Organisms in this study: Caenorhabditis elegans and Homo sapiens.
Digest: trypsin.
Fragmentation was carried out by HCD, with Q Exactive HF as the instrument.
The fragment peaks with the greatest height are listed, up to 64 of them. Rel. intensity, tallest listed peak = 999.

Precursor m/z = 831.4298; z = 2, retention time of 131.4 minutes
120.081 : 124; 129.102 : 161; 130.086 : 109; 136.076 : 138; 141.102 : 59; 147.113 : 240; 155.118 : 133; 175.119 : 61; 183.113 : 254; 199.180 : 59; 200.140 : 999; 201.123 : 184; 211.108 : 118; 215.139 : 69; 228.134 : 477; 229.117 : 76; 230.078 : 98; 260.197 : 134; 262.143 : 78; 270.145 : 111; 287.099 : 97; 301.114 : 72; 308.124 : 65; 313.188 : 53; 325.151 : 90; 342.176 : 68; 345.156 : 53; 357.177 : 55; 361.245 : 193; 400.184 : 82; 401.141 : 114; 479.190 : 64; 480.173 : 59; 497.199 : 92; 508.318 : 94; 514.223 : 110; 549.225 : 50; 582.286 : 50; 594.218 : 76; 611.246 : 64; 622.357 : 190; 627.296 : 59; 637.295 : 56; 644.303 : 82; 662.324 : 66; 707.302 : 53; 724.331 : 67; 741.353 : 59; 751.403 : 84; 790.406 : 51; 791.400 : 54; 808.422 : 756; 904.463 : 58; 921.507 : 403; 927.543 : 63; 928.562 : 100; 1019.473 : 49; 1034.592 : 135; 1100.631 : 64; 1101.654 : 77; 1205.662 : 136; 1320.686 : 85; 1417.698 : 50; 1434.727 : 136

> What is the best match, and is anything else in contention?
NLNDGNLIGENFTLK (very high)

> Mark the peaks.
147.113 y1, 260.197 y2, 361.245 y3, 508.318 y4, 622.357 y5, 751.403 y6, 808.422 y7, 921.507 y8, 1034.592 y9, 1205.662 y11, 1320.686 y12, 1434.727 y13, 228.134 b2, 342.176 b3, 514.223 b5, 741.353 b7, 129.102 y1-H2O, 130.086 y1-NH3, 790.406 y7-H2O, 791.400 y7-NH3, 1417.698 y13-NH3, 211.108 b2-NH3, 325.151 b3-NH3, 497.199 b5-NH3, 611.246 b6-NH3, 724.331 b7-NH3, 200.140 a2, 215.139 int(TL), 230.078 int(ND), 287.099 int(NDG), 301.114 int(GEN), 400.184 int(LNDG), 401.141 int(NDGN), 120.081 Imm-F

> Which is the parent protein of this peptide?
Embryonic developmental protein tofu-6 (tofu-6, Q09293, Caenorhabditis elegans), residues 72 to 86.